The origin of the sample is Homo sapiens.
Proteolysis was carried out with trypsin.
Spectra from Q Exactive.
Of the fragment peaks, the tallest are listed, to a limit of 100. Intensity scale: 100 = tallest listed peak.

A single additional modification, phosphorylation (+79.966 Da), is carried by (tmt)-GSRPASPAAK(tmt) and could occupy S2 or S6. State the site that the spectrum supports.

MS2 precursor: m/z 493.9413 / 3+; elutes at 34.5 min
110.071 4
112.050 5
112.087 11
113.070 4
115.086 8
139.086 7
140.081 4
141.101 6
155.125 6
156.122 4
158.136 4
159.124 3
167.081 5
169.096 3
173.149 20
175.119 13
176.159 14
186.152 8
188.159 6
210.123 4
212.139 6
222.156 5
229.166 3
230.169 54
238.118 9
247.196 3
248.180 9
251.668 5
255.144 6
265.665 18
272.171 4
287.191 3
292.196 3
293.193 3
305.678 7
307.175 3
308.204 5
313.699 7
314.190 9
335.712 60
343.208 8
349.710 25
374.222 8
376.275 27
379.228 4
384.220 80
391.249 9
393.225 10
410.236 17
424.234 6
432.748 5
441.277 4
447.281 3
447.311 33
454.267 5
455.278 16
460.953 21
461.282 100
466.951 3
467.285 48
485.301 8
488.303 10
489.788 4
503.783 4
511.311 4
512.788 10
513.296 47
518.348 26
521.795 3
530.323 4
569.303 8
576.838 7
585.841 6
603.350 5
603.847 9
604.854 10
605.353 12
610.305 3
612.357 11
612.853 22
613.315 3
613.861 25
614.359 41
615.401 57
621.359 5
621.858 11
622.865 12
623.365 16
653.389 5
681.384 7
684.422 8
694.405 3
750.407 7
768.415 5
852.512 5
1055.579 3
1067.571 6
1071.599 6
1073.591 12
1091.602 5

The evidence from b3++ at 265.665, b4++ at 314.190 and b5++ at 349.710 fits S6 and not S2. The modification is placed on S6, which gives (tmt)-GSRPAS(ph)PAAK(tmt).

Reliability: high, 99%
Ions assigned:
112.087 imm(R-NH3)
230.169 whole tag
265.665 b3++
287.191 b1
305.678 b4-NH3++
308.204 y4++
314.190 b4++
349.710 b5++
374.222 b2
376.275 y1
384.220 b6-H3PO4++
432.748 b7-H3PO4++
447.311 y2
461.282 precursor-H3PO4+++
503.783 b9-H3PO4++
513.296 b3-NH3
518.348 y3
530.323 b3
615.401 y4
681.384 b5-NH3
684.422 y5-H3PO4
852.512 y7-H3PO4